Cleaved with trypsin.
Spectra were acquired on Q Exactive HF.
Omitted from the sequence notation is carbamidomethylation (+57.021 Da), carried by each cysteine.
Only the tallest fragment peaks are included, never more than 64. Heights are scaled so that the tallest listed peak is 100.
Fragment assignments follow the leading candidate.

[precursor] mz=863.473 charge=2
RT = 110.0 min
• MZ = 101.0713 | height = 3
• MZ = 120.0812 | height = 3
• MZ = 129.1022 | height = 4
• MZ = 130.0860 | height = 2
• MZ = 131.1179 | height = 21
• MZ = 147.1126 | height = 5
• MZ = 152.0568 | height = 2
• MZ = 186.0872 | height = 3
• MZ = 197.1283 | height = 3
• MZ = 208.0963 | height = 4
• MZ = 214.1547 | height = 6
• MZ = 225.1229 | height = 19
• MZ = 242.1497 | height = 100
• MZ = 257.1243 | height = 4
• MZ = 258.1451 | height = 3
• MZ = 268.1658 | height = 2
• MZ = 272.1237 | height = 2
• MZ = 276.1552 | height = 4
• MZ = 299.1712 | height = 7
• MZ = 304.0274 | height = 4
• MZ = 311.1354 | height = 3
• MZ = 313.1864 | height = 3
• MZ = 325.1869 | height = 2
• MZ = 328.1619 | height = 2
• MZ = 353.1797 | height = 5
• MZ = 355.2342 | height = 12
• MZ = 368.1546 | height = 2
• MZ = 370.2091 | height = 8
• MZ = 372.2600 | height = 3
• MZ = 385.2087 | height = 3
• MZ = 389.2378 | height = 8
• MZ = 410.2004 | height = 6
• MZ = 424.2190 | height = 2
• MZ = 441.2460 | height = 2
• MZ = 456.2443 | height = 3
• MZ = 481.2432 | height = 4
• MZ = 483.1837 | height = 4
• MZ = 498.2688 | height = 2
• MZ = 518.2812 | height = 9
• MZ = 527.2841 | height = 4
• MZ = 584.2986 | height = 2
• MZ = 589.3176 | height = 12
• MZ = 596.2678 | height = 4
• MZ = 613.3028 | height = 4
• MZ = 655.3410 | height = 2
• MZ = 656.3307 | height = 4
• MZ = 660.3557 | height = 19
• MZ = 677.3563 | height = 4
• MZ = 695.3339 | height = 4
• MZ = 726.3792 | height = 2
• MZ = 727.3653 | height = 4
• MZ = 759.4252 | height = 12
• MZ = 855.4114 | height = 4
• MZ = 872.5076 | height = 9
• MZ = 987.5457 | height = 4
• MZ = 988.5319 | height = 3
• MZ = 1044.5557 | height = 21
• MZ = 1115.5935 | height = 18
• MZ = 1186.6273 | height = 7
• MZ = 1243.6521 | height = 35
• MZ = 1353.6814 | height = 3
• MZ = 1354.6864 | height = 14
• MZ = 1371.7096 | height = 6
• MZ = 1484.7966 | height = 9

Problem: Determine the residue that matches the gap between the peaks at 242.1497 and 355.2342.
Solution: The peaks are 113.0845 apart, matching leucine or isoleucine (L/I) with residue mass 113.0841.

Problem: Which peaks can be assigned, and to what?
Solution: 147.1126 [y1 +K]; 276.1552 [y2 +E]; 389.2378 [y3 +L]; 518.2812 [y4 +E]; 589.3176 [y5 +A]; 660.3557 [y6 +A]; 759.4252 [y7 +V]; 872.5076 [y8 +I]; 1044.5557 [y10 +GD]; 1115.5935 [y11 +A]; 1186.6273 [y12 +A]; 1243.6521 [y13 +G]; 1371.7096 [y14 +Q]; 1484.7966 [y15 +I]; 242.1497 [b2 +LQ]; 355.2342 [b3 +I]; 129.1022 [y1-H2O]; 130.0860 [y1-NH3]; 258.1451 [y2-H2O]; 1354.6864 [y14-NH3]; 677.3563 [y14-H2O^2]; 225.1229 [b2-NH3]; 214.1547 [a2]; 186.0872 [QG internal]; 257.1243 [QGA internal]; 272.1237 [AAE internal]; 299.1712 [IQG internal]; 328.1619 [QGAA internal]; 370.2091 [QIQ internal]; 385.2087 [GDIV internal]; 101.0713 [imm(Q)]

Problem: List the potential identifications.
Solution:
1. LQIQGAAGDIVAAELEK [confident, 99%]

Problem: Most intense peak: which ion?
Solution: Assignment for m/z 242.1497: b2, i.e. the first 2 residues (LQ), charge 1+.

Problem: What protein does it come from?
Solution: Lipoprotein LPP20-like domain-containing protein (HCCG_01333, A0ABN0BBC5), residues 201 to 217 (not unique: other genes encoding it, 1).